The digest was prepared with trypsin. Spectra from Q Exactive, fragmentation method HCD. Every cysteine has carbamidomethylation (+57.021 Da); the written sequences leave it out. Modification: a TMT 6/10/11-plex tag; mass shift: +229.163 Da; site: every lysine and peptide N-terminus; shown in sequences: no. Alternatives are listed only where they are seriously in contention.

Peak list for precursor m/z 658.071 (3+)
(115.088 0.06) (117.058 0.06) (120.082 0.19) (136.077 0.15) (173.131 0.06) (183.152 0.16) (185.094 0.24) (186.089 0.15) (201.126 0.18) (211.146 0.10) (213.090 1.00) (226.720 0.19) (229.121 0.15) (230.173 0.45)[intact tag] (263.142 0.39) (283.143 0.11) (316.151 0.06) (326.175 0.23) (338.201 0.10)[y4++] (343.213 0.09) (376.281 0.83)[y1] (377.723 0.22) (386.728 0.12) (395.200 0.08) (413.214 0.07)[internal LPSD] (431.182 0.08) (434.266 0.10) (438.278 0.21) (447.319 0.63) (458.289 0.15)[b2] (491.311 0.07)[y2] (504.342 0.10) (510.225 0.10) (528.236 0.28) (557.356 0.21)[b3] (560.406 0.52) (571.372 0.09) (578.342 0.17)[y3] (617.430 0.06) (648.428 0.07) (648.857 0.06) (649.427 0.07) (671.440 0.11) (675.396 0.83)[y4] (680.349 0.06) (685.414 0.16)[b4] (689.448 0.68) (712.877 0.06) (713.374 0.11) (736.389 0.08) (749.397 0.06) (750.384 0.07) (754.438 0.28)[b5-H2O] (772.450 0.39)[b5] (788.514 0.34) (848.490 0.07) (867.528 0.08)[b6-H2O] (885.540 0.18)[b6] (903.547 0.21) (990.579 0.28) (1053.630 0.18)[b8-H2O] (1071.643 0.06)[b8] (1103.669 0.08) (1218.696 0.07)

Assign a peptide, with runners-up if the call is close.
  DLVQSIVSLLPSDK | firm, 99%

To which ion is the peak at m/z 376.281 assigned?
The peak at m/z 376.281 is assigned to y1, which represents the last residue (K), charge 1+.

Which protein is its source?
Root phototropism protein 2 (RPT2, Q682S0), residues 260 to 273; number of other genes with the same peptide: 4.

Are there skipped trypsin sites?
Count: 0.

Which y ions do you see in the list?
y1, y2, y3 and y4.